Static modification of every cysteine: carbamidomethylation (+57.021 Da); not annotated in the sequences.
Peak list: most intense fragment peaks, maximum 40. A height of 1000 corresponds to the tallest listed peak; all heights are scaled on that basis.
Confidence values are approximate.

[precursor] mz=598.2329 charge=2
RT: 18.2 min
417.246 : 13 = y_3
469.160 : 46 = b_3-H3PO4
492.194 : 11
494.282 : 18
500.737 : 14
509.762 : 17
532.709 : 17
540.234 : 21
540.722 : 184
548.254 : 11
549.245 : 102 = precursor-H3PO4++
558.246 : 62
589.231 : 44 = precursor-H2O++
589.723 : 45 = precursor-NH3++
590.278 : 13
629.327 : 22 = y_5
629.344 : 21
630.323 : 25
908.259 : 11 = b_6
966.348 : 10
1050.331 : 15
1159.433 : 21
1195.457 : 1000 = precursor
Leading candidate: RY[Phospho]S[Phospho]PDELR
Posterior probability: 90%
Close rivals: none
PTMs: phosphorylation on Y2 and phosphorylation on S3
Formula: C44H72N14O21P2
Share of listed intensity explained: 74%
Bonds covered: 3 of 7
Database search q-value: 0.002
Source protein: PHD finger protein 10 (PHF10, Q8WUB8)
Organism: Homo sapiens
Neutral mass: 1194.451 Da
Residues whose order the peaks leave open: R1-S3, P4-D5, L7-R8

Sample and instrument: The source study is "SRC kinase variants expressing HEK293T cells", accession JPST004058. Taxonomy: Homo sapiens. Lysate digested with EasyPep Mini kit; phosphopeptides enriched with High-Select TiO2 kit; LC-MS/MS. The sample: strain: HEK293T; material: cell lysate; extract: TiO2 phosphopeptide enrichment. Enzyme: trypsin.